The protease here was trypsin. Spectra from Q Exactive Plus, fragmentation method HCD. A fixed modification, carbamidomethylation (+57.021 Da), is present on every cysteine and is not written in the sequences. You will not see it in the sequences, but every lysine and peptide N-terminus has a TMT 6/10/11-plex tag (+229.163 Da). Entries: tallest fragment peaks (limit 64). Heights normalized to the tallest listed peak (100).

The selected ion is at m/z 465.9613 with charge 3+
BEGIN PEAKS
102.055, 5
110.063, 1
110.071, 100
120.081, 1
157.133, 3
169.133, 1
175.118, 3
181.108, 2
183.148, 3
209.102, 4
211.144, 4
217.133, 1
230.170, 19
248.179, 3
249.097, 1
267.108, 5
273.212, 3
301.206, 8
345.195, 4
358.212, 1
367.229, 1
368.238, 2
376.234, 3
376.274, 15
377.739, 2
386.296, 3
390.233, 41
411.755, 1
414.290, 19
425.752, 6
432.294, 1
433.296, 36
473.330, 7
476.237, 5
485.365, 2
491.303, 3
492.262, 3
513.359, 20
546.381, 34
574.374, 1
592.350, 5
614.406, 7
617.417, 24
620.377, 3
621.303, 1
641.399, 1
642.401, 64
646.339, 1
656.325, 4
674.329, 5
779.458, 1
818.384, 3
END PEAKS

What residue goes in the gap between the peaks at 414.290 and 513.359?
Observed 99.069, residue mass 99.068, matched to valine (V).

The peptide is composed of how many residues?
9 residues.

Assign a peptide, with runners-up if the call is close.
AIVEHALGK (confidence 0.99)

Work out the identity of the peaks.
imm(H) at 110.07 | b4 at 642.40 | b5 2+ at 390.23 | y2 at 433.30 | y3 at 546.38 | y4 at 617.42 | b3 at 513.36 | cleaved tag at 230.17 | b2 at 414.29 | y1 at 376.27 | b1 at 301.21 | a4 at 614.41 | b6 2+ at 425.75 | imm(E) at 102.06 | EH internal at 267.11 | HA internal at 209.10 | a2 at 386.30 | a1 at 273.21 | y5 2+ at 377.74 | a3 at 485.37 | HA-CO internal at 181.11 | b5 at 779.46 | EH-H2O internal at 249.10